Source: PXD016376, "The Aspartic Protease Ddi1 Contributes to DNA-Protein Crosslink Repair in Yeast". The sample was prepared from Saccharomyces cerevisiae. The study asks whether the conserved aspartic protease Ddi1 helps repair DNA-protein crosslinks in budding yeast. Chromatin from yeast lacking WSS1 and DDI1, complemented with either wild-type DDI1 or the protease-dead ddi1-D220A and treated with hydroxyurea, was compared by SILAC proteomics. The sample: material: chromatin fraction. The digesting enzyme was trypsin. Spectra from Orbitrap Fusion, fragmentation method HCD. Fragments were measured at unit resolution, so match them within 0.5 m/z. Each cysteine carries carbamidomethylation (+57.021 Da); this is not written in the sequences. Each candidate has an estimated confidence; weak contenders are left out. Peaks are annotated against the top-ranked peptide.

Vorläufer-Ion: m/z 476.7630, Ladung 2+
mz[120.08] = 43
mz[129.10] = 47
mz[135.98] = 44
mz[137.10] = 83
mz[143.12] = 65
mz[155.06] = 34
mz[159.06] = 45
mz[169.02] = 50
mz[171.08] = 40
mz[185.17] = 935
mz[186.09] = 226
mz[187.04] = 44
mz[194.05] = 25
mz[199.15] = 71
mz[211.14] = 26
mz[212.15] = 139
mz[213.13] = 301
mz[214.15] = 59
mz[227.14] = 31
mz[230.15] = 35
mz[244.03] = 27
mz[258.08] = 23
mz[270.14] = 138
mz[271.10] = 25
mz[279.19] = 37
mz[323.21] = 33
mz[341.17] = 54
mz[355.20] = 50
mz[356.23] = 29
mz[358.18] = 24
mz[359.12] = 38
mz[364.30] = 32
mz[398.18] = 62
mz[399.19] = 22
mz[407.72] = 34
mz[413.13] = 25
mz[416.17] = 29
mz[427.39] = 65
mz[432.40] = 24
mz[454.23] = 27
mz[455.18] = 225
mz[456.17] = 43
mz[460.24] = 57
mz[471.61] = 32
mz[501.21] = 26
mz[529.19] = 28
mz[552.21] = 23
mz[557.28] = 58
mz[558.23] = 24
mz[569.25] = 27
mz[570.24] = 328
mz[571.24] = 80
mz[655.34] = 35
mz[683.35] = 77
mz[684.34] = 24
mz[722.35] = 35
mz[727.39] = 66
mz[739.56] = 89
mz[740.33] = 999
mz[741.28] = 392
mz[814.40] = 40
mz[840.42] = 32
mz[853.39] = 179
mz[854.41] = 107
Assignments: y1 = 155.06, y2 = 212.15, y3 = 341.17, y4 = 398.18, y5 = 455.18, y6 = 570.24, y7 = 683.35, y8 = 740.33, y9 = 853.39, b2 = 213.13, b3 = 270.14, y1-18 = 137.10, y3-18 = 323.21, y6-18 = 552.21, y8-18 = 722.35, a2 = 185.17, a4 = 355.20, y4 isotope = 399.19, y5 isotope = 456.17, y6 isotope = 571.24, y7 isotope = 684.34, y9 isotope = 854.41
Possible sequences:
* VLGIDGGEGK[Label:13C(6)15N(2)]	0.99
Chemical formula: C34[13C]6H69N9[15N]2O15; Calculated monoisotopic mass: 951.5117 Da; Explained intensity: 64%; Backbone bonds with an ion: 9 of 9; Protein: Alcohol dehydrogenase 1 (ADH1, P00330); Position in protein: 198-207; Order not fixed by the main ion series: none